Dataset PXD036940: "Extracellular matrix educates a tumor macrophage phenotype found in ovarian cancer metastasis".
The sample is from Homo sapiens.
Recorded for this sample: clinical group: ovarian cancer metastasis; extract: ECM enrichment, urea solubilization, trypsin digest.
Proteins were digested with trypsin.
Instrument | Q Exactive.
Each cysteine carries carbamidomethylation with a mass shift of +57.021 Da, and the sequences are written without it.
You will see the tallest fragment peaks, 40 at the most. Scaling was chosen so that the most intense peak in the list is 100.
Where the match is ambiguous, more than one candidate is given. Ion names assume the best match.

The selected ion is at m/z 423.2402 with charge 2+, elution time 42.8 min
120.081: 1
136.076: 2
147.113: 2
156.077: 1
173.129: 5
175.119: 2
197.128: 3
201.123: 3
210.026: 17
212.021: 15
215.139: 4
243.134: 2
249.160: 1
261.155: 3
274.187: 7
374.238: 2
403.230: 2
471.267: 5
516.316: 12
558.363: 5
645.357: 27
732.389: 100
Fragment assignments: 175.119 -> y1 +R, 274.187 -> y2 +V, 403.230 -> y3 +E, 516.316 -> y4 +L, 645.357 -> y5 +E, 732.389 -> y6 +S, 201.123 -> b2 +IS, 173.129 -> a2, 215.139 -> internal EL-CO, 243.134 -> internal EL
Leading candidate: ISELEVR (confidence 99%)
Formula: C36H64N10O13; Calculated monoisotopic mass: 844.4654 Da; Intensity explained: 74%; Protein: Myosin-11 (MYH11, P35749); Position in protein: 1036-1042; Taxon: Homo sapiens; Observed mass: 844.466 Da; Residues the ladder does not order: none